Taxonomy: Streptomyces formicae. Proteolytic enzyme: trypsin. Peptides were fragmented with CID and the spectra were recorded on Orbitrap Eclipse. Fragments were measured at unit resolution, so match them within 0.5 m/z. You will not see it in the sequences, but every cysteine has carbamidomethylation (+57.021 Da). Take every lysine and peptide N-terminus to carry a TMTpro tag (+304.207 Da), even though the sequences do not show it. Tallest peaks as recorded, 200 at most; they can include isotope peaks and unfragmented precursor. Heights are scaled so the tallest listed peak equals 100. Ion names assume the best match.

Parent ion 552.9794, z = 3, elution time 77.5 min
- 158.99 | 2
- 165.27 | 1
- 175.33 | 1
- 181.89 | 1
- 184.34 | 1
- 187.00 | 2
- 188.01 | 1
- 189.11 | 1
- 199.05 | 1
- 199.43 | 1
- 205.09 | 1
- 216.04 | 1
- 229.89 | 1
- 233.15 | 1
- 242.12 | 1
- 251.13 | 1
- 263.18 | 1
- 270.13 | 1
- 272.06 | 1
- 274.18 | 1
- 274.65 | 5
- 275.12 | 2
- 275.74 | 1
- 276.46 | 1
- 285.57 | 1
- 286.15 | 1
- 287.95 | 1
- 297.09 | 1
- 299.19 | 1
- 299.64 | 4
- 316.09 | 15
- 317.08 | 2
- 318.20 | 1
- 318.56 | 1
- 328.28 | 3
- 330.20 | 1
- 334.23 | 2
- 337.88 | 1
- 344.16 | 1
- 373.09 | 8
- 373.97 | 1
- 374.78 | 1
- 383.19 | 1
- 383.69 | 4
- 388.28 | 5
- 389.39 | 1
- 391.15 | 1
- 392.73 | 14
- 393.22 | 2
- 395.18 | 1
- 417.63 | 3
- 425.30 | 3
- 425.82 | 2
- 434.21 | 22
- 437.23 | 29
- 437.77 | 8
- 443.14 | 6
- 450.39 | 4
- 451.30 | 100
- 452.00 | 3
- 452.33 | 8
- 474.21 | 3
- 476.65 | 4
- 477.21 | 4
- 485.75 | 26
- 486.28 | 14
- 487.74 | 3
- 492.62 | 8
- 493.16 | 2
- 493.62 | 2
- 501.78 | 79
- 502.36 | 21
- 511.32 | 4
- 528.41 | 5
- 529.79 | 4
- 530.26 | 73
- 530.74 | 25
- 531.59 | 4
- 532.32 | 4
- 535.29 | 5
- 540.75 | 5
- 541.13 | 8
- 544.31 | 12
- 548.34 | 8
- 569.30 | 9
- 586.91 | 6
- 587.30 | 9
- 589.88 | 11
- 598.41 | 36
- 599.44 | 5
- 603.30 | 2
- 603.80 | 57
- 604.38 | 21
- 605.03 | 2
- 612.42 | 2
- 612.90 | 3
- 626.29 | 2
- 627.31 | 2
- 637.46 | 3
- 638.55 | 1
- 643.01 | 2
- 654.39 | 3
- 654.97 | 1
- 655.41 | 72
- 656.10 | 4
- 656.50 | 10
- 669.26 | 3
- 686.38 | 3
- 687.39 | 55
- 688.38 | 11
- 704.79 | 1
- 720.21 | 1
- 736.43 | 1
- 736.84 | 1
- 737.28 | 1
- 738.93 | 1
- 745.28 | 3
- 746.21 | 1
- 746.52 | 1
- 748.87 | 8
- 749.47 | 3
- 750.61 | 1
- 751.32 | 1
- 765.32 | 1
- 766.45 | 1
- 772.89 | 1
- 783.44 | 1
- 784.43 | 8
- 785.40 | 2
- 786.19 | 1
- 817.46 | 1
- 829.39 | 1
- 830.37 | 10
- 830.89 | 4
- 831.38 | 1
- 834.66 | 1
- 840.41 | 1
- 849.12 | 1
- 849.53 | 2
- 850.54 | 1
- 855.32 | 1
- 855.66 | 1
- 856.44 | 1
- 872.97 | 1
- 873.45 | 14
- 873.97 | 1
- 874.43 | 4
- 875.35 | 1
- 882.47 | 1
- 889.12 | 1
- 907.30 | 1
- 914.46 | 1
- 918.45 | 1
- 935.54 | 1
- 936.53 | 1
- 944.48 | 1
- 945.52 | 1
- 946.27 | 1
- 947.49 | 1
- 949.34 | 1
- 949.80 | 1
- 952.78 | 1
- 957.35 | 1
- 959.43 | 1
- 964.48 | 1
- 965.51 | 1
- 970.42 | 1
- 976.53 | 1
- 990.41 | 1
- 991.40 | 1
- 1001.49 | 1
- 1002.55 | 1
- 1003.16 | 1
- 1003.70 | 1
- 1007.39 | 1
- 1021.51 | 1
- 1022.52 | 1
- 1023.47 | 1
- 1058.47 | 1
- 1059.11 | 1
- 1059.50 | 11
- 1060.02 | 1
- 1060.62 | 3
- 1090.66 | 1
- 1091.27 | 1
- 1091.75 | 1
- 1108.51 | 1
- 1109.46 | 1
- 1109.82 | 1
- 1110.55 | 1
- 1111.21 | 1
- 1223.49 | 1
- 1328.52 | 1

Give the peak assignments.
y1 (451.30), y2 (598.41), y2^2 (299.64), y3 (655.41), y3^2 (328.28), y4 (784.43), y4^2 (392.73), y5^2 (485.75), y6^2 (535.29), b1 (434.21), b4 (687.39), b5 (873.45), b5^2 (437.23), b6^2 (501.78), b7 (1059.50), b7^2 (530.26), b8^2 (603.80), y3-H2O (637.46), imm(W) (158.99), y2 13C (599.44), y3-H2O 13C (638.55), b4 13C (688.38), y4 13C (785.40)

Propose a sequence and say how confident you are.
EPGVWEGFK
Match probability: 0.99

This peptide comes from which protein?
Large-conductance mechanosensitive channel (mscL, A0A291Q9N5), residues 6 to 14.